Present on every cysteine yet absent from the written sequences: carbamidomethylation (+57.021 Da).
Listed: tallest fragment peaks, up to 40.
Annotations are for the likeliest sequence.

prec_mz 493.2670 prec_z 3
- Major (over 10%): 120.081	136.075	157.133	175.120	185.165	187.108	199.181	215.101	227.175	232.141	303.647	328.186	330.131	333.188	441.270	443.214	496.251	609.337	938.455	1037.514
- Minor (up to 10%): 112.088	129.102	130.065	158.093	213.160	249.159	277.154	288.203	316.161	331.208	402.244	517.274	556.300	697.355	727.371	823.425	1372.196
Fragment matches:
175.120 → y1 +R
232.141 → y2 +G
333.188 → y3 +T
496.251 → y4 +Y
609.337 → y5 +L
823.425 → y7 +DV
938.455 → y8 +D
1037.514 → y9 +V
215.101 → b2 +DV
328.186 → b3 +I
441.270 → b4 +L
158.093 → y1-NH3
316.161 → y3-NH3
187.108 → a2
185.165 → internal VI-CO
199.181 → internal IL-CO
213.160 → internal VI
227.175 → internal IL
249.159 → internal LY-CO
277.154 → internal LY
330.131 → internal VDD
443.214 → internal LVDD
112.088 → Imm-R-NH3
136.075 → Imm-Y
Top candidate: DVILVDDVLYTGR (confident, 99%)
Modified residues: none; Chemical formula: C66H108N16O22; Precursor mass error: -2.2 ppm; Bond coverage: 10 of 12; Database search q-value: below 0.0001; Protein's organism: Streptococcus mutans; Residues the ladder does not order: D1-V2, D7-V8

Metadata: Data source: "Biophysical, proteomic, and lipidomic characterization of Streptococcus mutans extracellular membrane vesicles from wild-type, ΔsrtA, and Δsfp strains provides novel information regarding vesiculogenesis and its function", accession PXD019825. The sample was sourced from Streptococcus mutans serotype C. Recorded for this sample: material: cytoplasmic membrane; medium: Terleckyj defined medium; genotype: srtA deletion. The digestion used trypsin. Spectra from Q Exactive HF.